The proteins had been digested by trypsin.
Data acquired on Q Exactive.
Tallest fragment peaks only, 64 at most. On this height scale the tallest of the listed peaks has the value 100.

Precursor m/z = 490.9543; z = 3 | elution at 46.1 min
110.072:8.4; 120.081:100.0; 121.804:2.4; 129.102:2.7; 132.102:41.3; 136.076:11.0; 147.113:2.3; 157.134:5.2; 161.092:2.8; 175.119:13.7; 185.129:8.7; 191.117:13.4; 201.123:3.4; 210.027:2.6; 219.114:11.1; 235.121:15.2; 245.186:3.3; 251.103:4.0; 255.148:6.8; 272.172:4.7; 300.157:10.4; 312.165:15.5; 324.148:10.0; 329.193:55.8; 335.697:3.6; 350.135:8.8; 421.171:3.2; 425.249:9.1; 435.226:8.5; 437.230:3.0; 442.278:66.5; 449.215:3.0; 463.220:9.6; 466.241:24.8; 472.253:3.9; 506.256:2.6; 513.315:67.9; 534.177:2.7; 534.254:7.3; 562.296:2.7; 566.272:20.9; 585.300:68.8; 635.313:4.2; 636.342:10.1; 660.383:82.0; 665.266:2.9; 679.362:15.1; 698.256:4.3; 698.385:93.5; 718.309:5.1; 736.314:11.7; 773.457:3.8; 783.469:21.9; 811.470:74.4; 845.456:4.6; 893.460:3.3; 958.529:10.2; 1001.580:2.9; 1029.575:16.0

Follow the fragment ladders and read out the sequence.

The neutral mass of the precursor (m/z 490.9543, 3+) is 1469.841 Da.

Here is the y series, read from the C-terminus and starting from water plus a proton (19.018):
y1 175.119: +156.101 = R
y2 272.172: +97.053 = P
y3 329.193: +57.021 = G
y4 442.278: +113.085 = L/I
y5 513.315: +71.037 = A
y6 660.383: +147.068 = F
y 1001.580: +341.197 = an open gap
Taking the last y ion from MH+ leaves 469.27 = an open gap

For the b series, read from the N-terminus and start from a proton (1.007):
b 585.300: +584.293 = an open gap
b 698.385: +113.085 = L/I
b 811.470: +113.085 = L/I
b 958.529: +147.059 = F
b 1029.575: +71.046 = A

b 585.300 plus y 1001.580 differs from the neutral mass plus two protons by 115.02 = D

The steps fix [gap 469.27]DLLFALGPR, where a mass stands for residues that they leave open. L is written for L/I.

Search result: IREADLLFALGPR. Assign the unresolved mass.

469.27 Da is IREA, whose residues add up to 469.265.
Calculated mass 1469.835 Da; observed 1469.841 Da.

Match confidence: 0.99
Marked peaks: 120.081: F immonium, 698.385: b6, 660.383: y6, 811.470: b7, 585.300: b5, 513.315: y5, 442.278: y4, 329.193: y3, 783.469: a7, 1029.575: b9, 312.165: y3-NH3, 175.119: y1, 191.117: b3-H2O++, 219.114: internal FA, 300.157: internal ADL, 958.529: b8, 425.249: y4-NH3, 185.129: internal AL, 255.148: y2-NH3, 157.134: internal AL-CO, 272.172: y2, 1001.580: y9